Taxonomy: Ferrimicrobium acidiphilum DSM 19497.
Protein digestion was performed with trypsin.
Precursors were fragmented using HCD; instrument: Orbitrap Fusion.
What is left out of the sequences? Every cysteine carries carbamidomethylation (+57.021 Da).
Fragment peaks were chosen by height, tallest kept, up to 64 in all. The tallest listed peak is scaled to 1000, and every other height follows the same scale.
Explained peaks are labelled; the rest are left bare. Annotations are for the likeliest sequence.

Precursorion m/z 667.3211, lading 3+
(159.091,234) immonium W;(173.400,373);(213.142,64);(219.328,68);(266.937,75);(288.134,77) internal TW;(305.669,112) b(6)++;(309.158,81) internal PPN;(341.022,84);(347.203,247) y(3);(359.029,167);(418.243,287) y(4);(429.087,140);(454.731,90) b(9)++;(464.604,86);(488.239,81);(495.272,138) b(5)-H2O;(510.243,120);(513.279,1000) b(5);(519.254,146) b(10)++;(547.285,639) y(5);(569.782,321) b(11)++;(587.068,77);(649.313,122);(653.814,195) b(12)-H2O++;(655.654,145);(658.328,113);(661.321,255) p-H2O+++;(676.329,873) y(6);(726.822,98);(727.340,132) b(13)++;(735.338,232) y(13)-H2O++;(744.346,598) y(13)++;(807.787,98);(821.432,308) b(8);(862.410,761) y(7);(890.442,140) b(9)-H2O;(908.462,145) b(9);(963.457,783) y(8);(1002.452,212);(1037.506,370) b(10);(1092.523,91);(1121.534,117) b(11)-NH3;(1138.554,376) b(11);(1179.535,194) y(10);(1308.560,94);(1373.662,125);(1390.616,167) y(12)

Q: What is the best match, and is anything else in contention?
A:
1) RTGPTPPNSETWEEATAR [very strong]

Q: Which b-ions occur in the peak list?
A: b5, b6, b8, b9, b10, b11 and b13.

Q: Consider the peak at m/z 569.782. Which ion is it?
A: The peak at m/z 569.782 is the ion b(11)++, which here means the first 11 residues (RTGPTPPNSET), charge 2+.